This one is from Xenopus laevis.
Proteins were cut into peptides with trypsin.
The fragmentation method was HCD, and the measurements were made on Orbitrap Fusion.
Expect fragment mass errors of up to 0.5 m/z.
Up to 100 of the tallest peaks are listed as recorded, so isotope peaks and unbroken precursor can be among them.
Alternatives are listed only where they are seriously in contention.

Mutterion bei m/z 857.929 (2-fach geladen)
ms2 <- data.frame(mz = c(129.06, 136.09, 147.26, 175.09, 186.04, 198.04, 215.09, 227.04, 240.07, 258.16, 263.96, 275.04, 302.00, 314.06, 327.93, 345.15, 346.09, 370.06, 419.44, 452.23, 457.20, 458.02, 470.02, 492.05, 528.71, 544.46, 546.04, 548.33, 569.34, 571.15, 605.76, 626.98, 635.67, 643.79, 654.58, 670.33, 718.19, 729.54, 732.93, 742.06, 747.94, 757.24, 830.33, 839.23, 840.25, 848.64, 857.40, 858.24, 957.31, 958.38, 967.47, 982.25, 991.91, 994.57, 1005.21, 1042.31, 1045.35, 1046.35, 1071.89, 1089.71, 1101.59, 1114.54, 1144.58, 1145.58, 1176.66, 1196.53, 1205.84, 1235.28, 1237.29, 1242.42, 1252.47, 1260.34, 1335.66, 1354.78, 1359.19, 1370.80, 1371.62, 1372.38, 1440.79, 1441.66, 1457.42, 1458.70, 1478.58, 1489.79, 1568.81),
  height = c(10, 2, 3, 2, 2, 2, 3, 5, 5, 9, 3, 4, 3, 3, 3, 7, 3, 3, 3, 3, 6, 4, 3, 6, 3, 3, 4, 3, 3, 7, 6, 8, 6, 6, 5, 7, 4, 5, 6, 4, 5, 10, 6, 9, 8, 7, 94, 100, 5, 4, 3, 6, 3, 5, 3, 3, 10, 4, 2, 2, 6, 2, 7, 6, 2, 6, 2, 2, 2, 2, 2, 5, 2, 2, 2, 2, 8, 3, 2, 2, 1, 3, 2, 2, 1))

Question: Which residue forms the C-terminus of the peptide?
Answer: K, that is, lysine.

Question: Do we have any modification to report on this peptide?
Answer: No reportable modification.

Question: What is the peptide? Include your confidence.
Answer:
  KESPEVSGPALTDEQK [99%]

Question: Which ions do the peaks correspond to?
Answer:
129.06,y1-H2O
757.24,b7
1045.35,y10
258.16,b2
848.64,precursor-H2O++
1144.58,y11
345.15,b3
670.33,b6
571.15,b5
1145.58,y11 13C
982.25,b10
1196.53,b12
729.54,y14++
240.07,b2-H2O
1046.35,y10 13C
958.38,y9
275.04,y2
1370.80,y13
1568.81,b15
1457.42,y14